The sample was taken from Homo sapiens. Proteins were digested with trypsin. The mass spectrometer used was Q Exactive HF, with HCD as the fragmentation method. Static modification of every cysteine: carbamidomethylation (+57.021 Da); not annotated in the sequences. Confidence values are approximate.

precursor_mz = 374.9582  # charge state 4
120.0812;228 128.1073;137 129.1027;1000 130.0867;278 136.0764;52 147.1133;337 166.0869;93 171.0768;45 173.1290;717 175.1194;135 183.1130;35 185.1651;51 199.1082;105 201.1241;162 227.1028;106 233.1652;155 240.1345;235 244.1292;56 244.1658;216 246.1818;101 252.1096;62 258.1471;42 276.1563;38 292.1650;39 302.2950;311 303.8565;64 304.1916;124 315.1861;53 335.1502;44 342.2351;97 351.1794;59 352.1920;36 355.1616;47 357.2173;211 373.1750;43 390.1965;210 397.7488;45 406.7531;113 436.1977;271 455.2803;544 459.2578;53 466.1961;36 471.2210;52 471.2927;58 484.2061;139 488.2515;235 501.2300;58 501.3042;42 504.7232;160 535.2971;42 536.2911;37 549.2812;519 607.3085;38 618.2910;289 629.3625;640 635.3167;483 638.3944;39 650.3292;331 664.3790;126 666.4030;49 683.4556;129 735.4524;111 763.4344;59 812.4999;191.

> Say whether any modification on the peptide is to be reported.
Modifications to report: none.

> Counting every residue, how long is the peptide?
The peptide is 13 residues long.

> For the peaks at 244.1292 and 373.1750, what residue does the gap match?
The separation is 129.0458, consistent with glutamate (E) at residue mass 129.0426.

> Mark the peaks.
147.1133 y1+; 246.1818 y2+; 683.4556 y6+; 342.2351 y6++; 812.4999 y7+; 406.7531 y7++; 455.2803 y8++; 303.8565 y8+++; 244.1292 b2+; 373.1750 b3+; 501.2300 b4+; 129.1027 y1-H2O+; 130.0867 y1-NH3+; 397.7488 y7-H2O++; 227.1028 b2-NH3+; 355.1616 b3-H2O+; 484.2061 b4-NH3+; 664.3790 internal-PELRPA

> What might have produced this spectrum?
1. KDEQSPELRPAVK (confidence 99%)

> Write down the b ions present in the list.
b2, b3 and b4.

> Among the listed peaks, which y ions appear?
y1, y2, y6, y7 and y8.

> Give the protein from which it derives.
Isoform L-MPZ of Myelin protein P0 (MPZ, P25189-2), residues 278 to 290.

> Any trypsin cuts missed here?
1; cleavage was missed after K1.